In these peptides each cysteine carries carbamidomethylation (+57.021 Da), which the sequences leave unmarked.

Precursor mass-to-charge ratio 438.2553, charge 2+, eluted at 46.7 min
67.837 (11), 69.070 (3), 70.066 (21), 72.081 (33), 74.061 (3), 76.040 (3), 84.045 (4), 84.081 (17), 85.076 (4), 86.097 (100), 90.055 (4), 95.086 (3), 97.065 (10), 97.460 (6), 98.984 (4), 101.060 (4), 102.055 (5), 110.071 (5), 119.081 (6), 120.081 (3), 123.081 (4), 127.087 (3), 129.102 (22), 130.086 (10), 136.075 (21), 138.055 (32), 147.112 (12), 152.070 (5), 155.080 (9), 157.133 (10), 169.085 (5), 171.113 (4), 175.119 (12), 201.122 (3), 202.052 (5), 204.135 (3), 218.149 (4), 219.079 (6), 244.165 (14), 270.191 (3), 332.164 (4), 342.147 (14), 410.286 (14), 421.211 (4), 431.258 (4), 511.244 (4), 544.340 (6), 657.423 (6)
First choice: AM[+15.9949]LLAAAAK
ID confidence: confident
Molecular formula: C38H70N10O11S | Monoisotopic mass: 874.4946 Da | Error: +1.6 ppm | Share of listed intensity explained: 41% | Backbone bonds with an ion: 5 of 8 | Neutral mass: 874.496 Da | Residues whose order the peaks leave open: A1-M2
Matched peaks:
immonium L/I 86.097
y1-H2O+ 129.102
immonium K-NH3 84.081
y1+ 147.112
y1-NH3+ 130.086
b2-CH4SO+ 155.080
y7+ 657.423
b2+ 219.079
y6+ 544.340
y2+ 218.149
b3+ 332.164
y5+ 431.258
y2-NH3+ 201.122

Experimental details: The sample comes from Chlamydomonas reinhardtii. Experimental condition: material: soluble secretome of mating gametes; extract: SDS-PAGE gel slice, tryptic digest. The digesting enzyme was trypsin. Spectra were acquired on Orbitrap Fusion.